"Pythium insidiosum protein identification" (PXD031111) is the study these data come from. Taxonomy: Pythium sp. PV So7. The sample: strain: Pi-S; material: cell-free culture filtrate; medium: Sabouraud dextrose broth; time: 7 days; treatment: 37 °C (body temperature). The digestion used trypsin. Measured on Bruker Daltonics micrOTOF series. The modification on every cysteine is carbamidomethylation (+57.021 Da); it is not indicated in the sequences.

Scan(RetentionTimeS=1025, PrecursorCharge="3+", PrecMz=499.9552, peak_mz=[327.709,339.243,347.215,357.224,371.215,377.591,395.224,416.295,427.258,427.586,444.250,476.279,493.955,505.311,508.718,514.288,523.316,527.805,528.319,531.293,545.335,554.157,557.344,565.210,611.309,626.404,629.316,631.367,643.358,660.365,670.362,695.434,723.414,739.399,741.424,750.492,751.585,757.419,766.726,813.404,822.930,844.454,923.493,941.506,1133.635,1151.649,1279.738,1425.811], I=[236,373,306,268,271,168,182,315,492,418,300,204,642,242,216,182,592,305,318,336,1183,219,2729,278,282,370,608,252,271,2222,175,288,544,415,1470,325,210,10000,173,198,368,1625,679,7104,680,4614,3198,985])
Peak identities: 416.295 = y3+, 545.335 = y4+, 660.365 = y5+, 757.419 = y6+, 844.454 = y7+, 941.506 = y8+, 527.805 = y9++, 1151.649 = y10+, 1279.738 = y11+, 557.344 = b5+, 327.709 = b6++, 741.424 = b7+, 371.215 = b7++, 528.319 = y4-NH3+, 739.399 = y6-H2O+, 923.493 = y8-H2O+, 1133.635 = y10-H2O+, 631.367 = y11-H2O++, 723.414 = b7-H2O+, 493.955 = p-H2O+++
Hits:
1. AFKPLPSPDELRK (0.99)
Monoisotopic mass: 1496.8351 Da; Error: +5.8 ppm; Bonds covered: 9 of 12; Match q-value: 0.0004; Stretches of unproven order: A1-F2, L11-K13